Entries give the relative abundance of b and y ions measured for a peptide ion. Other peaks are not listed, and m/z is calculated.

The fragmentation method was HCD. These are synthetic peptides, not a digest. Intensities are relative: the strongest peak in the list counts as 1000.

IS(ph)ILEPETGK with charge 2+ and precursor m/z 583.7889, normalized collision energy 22
[147.113,70] [y1]
[204.134,40] [y2]
[281.090,190] [b2]
[305.182,90] [y3]
[387.206,30] [y7^2]
[394.174,100] [b3]
[507.258,140] [b4]
[527.247,20] [y9^2]
[531.277,1000] [y5]
[636.300,190] [b5]
[660.320,470] [y6]
[773.404,500] [y7]
[886.488,240] [y8]
[1053.486,200] [y9]

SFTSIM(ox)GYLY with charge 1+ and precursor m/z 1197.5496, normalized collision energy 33
[182.081,61] [y1]
[235.108,1000] [b2]
[295.165,163] [y2]
[336.155,612] [b3]
[423.187,347] [b4]
[536.271,224] [b5]
[662.285,102] [y5]
[683.307,122] [b6]
[740.328,143] [b7]
[775.370,102] [y6]
[903.392,143] [b8]

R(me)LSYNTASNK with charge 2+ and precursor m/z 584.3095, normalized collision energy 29
[147.113,400] [y1]
[261.156,440] [y2]
[348.188,490] [y3]
[375.201,100] [b6^2]
[419.225,100] [y4]
[648.346,260] [b5]
[749.394,450] [b6]
[820.431,920] [b7]
[907.463,1000] [b8]
[1021.506,630] [b9]

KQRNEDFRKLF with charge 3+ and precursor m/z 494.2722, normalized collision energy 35
[166.086,970] [y1]
[207.135,20] [b3^2]
[279.170,70] [y2]
[282.187,40] [y4^2]
[328.677,30] [b5^2]
[355.721,1000] [y5^2]
[386.191,80] [b6^2]
[407.265,30] [y3]
[413.235,40] [y6^2]
[537.776,90] [b8^2]
[563.366,80] [y4]
[601.823,140] [b9^2]
[612.828,70] [y9^2]
[656.347,20] [b5]
[658.365,60] [b10^2]
[676.857,370] [y10^2]
[710.435,100] [y5]
[771.374,190] [b6]
[825.462,30] [y6]